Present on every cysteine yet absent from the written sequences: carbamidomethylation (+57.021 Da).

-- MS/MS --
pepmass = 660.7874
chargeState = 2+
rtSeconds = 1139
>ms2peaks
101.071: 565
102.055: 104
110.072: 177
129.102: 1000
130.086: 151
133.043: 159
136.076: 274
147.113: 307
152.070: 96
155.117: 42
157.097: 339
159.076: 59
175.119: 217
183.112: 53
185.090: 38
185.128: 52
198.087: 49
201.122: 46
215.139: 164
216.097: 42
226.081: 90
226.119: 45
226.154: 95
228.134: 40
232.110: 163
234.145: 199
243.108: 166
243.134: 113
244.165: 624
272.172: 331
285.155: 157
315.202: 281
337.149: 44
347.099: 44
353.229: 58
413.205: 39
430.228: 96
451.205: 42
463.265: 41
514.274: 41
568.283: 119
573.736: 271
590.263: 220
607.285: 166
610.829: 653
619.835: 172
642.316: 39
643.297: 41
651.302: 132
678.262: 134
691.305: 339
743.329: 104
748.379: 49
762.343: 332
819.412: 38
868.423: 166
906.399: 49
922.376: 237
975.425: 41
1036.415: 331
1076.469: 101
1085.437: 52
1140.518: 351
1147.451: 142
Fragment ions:
- y1, 147.113
- y2, 244.165
- y3, 315.202
- y4, 430.228
- y5, 590.263
- y6, 691.305
- y7, 762.343
- y8, 922.376
- y9, 1036.415
- b2, 157.097
- b3, 285.155
- y1-NH3, 130.086
- y2-H2O, 226.154
- y4-NH3, 413.205
- y6-H2O^2, 337.149
- y10-NH3, 1147.451
- y10-H2O^2, 573.736
- a2, 129.102
- internal VQ, 228.134
- internal QN, 243.108
- internal CDA, 347.099
- immonium Q, 101.071
- immonium C(cam), 133.043
Matches:
* GVQNCATCDAPK, 99%
Modifications: only the fixed ones; Chemical formula: C51H85N17O20S2; Precursor error: +0.3 ppm; Share of listed intensity explained: 55%; Cleavages seen: 10 of 11; Observed mass: 1319.560 Da; Residues whose order the peaks leave open: G1-V2

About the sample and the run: The sample originates from Giardia lamblia ATCC 50803. Conditions of this sample: material: trophozoite cells; medium: TYI-S-33; strain: WB-C6; genotype: parental, metronidazole sensitive. The peptides result from digestion with trypsin. Precursors were fragmented using HCD; instrument: Q Exactive Plus.